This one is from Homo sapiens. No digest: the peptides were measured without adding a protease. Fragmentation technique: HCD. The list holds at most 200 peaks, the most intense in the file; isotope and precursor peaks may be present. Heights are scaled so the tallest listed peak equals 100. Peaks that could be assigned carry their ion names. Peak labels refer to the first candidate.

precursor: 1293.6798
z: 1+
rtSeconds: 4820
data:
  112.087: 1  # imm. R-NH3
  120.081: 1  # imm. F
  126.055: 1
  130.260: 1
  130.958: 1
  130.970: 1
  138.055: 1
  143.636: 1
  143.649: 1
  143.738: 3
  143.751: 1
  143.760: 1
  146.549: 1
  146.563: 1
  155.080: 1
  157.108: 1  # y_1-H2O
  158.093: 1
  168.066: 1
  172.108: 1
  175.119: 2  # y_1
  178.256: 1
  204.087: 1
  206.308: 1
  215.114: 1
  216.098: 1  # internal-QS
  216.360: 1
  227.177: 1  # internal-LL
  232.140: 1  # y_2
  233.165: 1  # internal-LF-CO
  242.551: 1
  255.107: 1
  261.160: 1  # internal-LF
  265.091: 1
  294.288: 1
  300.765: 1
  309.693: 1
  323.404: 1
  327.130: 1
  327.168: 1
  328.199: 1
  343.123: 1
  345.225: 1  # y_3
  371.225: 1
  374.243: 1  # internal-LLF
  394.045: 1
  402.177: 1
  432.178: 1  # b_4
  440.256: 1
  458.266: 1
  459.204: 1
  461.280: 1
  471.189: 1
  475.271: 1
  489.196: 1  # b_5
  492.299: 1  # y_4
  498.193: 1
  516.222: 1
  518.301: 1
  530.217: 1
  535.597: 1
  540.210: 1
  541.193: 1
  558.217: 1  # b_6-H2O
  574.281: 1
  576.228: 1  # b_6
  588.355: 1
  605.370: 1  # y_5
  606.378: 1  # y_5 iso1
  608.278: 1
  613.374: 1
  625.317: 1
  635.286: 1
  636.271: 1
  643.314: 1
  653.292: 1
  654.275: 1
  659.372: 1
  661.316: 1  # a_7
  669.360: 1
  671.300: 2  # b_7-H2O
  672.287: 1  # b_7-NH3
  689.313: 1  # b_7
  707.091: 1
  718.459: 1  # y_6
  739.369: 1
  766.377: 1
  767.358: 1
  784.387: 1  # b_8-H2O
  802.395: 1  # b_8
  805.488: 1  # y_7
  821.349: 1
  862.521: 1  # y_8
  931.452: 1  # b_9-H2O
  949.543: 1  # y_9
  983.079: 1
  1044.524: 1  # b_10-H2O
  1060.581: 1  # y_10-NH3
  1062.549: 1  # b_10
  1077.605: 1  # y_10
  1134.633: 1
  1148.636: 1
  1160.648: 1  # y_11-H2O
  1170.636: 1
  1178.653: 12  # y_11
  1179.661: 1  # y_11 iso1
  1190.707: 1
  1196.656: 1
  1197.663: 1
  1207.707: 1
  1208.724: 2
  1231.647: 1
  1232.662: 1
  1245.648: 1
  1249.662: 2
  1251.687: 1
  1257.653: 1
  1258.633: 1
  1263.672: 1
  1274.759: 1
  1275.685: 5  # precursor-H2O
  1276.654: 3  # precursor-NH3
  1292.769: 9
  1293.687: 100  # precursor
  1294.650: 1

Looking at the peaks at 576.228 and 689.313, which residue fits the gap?
A gap of 113.085 fits leucine or isoleucine (L/I), residue mass 113.084.

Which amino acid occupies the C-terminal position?
Arginine (R).

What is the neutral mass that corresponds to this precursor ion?
1292.673 Da, the result of (m/z minus 1.00728) times 1.

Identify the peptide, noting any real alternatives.
DTQSGSLLFIGR
Confidence: very strong